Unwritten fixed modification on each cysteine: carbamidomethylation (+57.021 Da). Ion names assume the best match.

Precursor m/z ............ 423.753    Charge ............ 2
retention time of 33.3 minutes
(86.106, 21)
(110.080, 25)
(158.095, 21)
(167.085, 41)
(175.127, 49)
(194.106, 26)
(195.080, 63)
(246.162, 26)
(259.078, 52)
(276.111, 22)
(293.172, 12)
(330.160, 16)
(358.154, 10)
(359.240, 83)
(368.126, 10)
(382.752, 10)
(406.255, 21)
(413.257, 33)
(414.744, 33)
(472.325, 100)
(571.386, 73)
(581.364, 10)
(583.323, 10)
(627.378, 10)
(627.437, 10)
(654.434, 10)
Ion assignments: 359.24 [y3 +LAR], 472.33 [y4 +L], 571.39 [y5 +V], 158.10 [y1-NH3], 654.43 [y6-CH4SO], 259.08 [b2-NH3], 583.32 [b5-H2O], 414.74 [parent-H2O²⁺]
Match: QM(ox)VLLAR
Estimated confidence: firm, 98%
Modifications: oxidation on M2 | Formula: C36H67N11O10S | Backbone bonds with an ion: 3 of 6 | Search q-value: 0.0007 | Taxon: Helicobacter pylori | Observed mass: 845.491 Da | Order not fixed by the main ion series: Q1-M2, L5-R7

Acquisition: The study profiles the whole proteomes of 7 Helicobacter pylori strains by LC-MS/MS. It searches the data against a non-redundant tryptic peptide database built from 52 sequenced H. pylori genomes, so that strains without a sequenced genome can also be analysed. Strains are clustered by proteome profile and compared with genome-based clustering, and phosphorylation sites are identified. Sample conditions: organism: Helicobacter pylori. The protease here was trypsin.